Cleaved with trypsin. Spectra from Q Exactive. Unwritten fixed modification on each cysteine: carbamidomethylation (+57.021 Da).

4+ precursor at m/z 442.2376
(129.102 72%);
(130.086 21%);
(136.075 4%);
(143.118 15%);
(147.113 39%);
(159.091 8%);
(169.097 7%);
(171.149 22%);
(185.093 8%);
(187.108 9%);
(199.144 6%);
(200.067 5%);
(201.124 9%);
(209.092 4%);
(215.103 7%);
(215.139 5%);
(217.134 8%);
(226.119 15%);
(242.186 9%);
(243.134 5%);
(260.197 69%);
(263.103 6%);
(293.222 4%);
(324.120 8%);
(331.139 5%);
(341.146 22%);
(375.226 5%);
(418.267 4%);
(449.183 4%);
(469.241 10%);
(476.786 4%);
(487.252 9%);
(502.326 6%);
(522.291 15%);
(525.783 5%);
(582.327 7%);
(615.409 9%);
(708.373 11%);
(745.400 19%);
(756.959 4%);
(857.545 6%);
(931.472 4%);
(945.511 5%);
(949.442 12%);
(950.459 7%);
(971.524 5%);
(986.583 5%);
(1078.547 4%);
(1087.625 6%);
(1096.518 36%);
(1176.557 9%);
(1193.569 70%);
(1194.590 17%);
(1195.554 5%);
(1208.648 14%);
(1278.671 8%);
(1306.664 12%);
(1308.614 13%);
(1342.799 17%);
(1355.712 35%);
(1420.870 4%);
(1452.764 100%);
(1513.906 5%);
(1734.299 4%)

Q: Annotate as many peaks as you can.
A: {"147.113": "y1", "260.197": "y2", "375.226": "y3", "522.291": "y4", "708.373": "y5", "1208.648": "y9", "1355.712": "y10", "1452.764": "y11", "199.144": "b2", "129.102": "y1-H2O", "130.086": "y1-NH3", "171.149": "a2", "449.183": "DWF internal", "745.400": "PFTRKD internal", "159.091": "imm(W)"}

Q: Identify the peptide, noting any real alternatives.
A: VVDPFTRKDWFDIK (confidence 0.99)
Probable co-eluting peptide: LKPQDLGIDKIENKLEILK, 5+, precursor 442.27. Ions: b2 242.186, y4 502.326, b5 582.327, y5 615.409, y7 857.545, y8 986.583, y11 1342.799